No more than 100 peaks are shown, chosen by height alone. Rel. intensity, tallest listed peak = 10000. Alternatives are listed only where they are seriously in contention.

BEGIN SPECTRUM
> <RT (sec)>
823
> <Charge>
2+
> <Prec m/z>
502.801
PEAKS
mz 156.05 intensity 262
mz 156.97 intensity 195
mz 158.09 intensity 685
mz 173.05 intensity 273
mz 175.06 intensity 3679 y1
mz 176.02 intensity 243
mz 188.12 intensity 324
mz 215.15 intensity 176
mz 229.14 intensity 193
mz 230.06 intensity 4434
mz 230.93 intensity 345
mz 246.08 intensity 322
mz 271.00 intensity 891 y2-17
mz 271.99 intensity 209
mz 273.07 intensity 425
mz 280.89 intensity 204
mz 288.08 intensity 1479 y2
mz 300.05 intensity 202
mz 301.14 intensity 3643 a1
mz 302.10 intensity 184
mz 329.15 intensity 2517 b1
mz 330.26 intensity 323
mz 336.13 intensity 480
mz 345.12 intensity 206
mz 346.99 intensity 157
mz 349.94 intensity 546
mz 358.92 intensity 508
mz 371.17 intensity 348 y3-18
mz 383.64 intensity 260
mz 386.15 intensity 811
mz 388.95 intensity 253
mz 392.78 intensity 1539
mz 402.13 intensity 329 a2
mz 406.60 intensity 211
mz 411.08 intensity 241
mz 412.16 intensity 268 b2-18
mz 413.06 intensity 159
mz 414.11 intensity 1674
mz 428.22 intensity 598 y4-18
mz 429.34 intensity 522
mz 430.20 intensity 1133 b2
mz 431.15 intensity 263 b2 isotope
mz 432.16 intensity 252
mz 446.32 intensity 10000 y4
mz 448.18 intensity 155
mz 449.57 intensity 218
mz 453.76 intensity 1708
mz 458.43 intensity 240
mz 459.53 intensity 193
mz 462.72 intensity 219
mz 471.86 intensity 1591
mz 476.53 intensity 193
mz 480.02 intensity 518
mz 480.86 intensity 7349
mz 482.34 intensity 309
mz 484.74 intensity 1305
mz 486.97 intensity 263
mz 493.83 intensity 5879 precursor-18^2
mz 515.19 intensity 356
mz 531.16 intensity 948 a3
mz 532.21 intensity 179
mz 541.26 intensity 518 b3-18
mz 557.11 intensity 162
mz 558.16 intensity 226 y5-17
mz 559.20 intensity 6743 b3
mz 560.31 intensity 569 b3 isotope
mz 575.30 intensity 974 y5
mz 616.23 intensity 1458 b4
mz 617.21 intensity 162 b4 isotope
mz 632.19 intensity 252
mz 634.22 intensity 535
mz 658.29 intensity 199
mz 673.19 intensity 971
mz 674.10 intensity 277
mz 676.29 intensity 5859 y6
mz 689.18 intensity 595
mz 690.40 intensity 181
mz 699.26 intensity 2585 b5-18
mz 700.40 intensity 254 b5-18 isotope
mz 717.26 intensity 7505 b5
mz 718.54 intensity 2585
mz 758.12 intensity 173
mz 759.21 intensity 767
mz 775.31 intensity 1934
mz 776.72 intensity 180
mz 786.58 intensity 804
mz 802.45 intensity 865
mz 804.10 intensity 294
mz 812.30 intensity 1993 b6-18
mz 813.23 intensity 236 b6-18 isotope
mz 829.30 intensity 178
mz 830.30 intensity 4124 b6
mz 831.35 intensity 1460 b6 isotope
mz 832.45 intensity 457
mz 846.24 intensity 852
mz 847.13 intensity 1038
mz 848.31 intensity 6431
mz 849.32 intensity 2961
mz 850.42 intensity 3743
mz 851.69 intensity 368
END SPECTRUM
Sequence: [TMT6plex]-VTEGTIR
Posterior probability: 99%
Not ruled out: none
Chemical formula: C40[13C]4H78N11[15N]O14
Intensity explained: 53%
Bonds covered: 6 of 6
Source protein: Band 4.1-like protein 2 (EPB41L2, O43491)
Location: 762-768
Organism: Homo sapiens

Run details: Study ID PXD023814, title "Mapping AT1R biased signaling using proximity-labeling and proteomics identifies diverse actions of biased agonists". Sample source (organism): Homo sapiens. Recorded for this sample: material: cells (streptavidin-enriched proximity-labeled proteins); genotype: doxycycline-inducible AT1R-APEX overexpression; extract: biotin-streptavidin enrichment; method: TMT multiplexed labeling, Orbitrap. Proteolytic enzyme: trypsin. The fragmentation method was CID. Low-resolution MS/MS; allow 0.5 m/z on fragment masses.